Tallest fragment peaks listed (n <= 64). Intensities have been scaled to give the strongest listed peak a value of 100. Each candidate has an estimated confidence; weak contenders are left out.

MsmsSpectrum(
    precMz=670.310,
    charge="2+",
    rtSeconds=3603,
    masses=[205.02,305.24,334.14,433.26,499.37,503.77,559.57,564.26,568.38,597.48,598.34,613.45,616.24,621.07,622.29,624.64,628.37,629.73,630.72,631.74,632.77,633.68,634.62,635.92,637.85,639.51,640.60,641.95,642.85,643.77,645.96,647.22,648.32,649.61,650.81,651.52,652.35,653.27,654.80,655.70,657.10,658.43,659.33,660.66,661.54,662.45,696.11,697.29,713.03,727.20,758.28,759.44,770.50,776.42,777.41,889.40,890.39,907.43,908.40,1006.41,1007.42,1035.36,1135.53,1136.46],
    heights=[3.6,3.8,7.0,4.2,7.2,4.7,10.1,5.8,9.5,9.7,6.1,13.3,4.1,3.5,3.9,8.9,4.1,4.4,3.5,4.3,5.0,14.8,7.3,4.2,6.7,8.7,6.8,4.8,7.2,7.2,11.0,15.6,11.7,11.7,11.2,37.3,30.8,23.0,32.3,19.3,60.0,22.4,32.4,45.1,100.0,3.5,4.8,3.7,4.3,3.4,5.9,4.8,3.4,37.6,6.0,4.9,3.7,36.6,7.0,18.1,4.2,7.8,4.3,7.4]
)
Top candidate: GFEVMYNGHTGK - confident, 99%
Molecular formula: C59H86N16O18S | Theoretical neutral mass: 1338.6027 Da | Bond coverage: 10 of 11 | Protein match: DNA-directed RNA polymerase II subunit RPB2 (RPB2, P08518)
Peak annotations: [(305.24, "y3"), (499.37, "y5"), (613.45, "y6"), (776.42, "y7"), (907.43, "y8"), (1006.41, "y9"), (503.77, "y9++"), (1135.53, "y10"), (568.38, "y10++"), (641.95, "y11++"), (205.02, "b2"), (334.14, "b3"), (433.26, "b4"), (564.26, "b5"), (727.20, "b6"), (1035.36, "b9"), (1136.46, "b10"), (597.48, "b11++"), (758.28, "y7-H2O"), (889.40, "y8-H2O"), (661.54, "parent-H2O++"), (777.41, "y7 M+1"), (908.40, "y8 M+1")]

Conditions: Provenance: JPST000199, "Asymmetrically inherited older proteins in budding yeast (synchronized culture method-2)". Material from Saccharomyces cerevisiae was analysed. Conditions of this sample: run type: fraction series; material: daughter cells; time: one synchronized cell cycle from virgin G1 cells; fraction: 17. Protease for the digest: trypsin. Note that the instrument was LTQ Orbitrap. The fragment scans are low resolution (about ±0.5 m/z).